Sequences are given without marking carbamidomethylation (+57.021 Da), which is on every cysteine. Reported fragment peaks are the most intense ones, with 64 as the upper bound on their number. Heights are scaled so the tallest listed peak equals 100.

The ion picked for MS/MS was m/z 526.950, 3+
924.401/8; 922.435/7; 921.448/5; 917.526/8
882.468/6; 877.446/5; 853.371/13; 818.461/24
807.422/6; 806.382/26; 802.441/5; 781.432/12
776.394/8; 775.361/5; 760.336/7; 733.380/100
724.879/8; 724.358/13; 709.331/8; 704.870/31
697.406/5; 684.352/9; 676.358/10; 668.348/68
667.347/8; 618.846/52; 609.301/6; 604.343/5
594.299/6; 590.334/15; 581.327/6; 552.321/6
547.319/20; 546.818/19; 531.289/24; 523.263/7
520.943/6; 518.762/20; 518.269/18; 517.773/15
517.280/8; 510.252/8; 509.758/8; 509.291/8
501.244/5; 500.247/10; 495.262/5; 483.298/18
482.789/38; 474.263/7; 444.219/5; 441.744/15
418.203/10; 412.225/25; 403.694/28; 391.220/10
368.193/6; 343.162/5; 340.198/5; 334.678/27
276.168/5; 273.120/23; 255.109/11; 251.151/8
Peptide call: IGGDGSGAPAVPARPTR (confidence 0.99)
Mods: none | Formula: C66H111N23O22 | Calculated monoisotopic mass: 1577.8274 Da | Bond coverage: 9 of 16 | Source protein: DNA ligase, ATP-dependent (MXAN_0615, Q1DEP0) | Position in protein: 71-87 | Species: Myxococcus xanthus | Stretches of unproven order: G7-A8, P9-V11, P12-P15, T16-R17
Peak labels:
* 733.380 = y16++
* 618.846 = y13++
* 482.789 = y9++
* 704.870 = y15++
* 273.120 = internal GSGA
* 547.319 = y11++ isotope
* 546.818 = y11++
* 590.334 = y12++
* 676.358 = y14++
* 667.347 = y14-H2O++
* 581.327 = y12-H2O++
* 520.943 = parent-H2O+++
* 343.162 = b4
* 276.168 = y2
* 697.406 = y6

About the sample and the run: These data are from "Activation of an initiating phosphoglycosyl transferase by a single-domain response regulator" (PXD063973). Species: Myxococcus xanthus DK 1622. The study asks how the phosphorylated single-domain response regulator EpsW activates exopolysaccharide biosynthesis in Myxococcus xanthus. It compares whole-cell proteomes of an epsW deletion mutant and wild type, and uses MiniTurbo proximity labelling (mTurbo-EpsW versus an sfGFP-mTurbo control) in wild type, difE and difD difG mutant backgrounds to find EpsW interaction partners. Conditions of this sample: strain: DK1622 background; material: cells. The peptides result from digestion with trypsin. These are HCD spectra acquired on Orbitrap Exploris 480.